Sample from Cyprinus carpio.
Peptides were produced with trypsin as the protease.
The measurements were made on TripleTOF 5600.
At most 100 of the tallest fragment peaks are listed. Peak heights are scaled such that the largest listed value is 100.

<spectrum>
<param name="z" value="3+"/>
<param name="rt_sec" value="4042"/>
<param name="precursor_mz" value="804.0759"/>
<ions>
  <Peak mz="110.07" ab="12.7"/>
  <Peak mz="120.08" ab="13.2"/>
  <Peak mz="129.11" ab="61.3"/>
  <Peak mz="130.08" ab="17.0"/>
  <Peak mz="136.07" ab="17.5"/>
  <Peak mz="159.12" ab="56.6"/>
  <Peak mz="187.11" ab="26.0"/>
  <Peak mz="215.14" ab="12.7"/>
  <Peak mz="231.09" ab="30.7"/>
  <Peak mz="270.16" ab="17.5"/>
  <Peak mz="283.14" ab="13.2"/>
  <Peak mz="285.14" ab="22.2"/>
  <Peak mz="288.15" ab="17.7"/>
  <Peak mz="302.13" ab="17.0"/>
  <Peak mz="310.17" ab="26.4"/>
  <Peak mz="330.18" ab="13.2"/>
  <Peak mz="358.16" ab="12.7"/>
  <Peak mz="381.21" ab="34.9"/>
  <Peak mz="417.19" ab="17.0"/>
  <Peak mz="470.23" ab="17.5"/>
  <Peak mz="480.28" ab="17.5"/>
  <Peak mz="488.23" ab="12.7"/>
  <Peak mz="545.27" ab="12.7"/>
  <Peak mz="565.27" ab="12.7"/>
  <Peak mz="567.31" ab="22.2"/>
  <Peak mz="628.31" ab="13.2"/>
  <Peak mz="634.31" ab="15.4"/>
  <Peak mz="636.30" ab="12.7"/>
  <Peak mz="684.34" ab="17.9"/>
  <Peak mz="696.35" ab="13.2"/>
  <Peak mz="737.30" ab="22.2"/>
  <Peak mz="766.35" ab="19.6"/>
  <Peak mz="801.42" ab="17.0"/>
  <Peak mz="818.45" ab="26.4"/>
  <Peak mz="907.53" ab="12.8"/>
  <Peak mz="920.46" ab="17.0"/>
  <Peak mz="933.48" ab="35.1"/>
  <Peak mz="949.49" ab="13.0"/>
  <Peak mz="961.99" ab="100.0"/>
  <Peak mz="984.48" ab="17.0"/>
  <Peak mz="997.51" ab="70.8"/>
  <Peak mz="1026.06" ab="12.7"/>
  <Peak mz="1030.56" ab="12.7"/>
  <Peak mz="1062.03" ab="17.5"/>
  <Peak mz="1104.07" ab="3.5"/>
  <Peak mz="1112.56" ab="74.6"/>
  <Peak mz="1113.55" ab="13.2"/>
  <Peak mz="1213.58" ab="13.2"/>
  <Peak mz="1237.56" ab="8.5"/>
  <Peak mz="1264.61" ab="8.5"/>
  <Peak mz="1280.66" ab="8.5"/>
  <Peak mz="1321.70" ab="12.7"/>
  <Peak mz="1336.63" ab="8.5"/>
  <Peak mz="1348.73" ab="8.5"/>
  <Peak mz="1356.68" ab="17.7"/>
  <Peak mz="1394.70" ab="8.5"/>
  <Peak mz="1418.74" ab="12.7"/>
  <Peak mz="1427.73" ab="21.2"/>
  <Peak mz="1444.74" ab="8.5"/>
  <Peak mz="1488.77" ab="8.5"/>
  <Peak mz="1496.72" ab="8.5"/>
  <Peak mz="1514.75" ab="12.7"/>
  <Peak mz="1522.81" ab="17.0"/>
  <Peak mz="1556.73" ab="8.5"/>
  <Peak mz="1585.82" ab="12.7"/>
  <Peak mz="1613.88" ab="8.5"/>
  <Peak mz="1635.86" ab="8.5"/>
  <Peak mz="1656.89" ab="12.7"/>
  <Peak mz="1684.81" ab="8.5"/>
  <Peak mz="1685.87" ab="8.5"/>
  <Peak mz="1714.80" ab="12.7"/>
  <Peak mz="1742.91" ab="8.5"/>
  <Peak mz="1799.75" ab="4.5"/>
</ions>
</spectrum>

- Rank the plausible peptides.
  SVTEAGTELSNEERNLLSVAYK, 0.99

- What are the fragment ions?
  136.07 [Imm-Y] | 187.11 [b2] | 288.15 [b3] | 310.17 [y2] | 381.21 [y3] | 417.19 [b4] | 470.23 [b5-H2O] | 480.28 [y4] | 488.23 [b5] | 545.27 [b6] | 567.31 [y5] | 818.45 [y14++] | 907.53 [y8] | 933.48 [y16++] | 961.99 [y17++] | 997.51 [y18++] | 1062.03 [y19++] | 1104.07 [y20-NH3++] | 1112.56 [y20++] | 1321.70 [y11] | 1418.74 [y12-NH3] | 1522.81 [y13] | 1635.86 [y14]

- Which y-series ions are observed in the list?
  y2, y3, y4, y5, y8, y11, y13, y14, y16, y17, y18, y19 and y20.

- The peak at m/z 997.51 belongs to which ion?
  The identity of the m/z 997.51 peak is y18++: the last 18 residues (AGTELSNEERNLLSVAYK), charge 2+.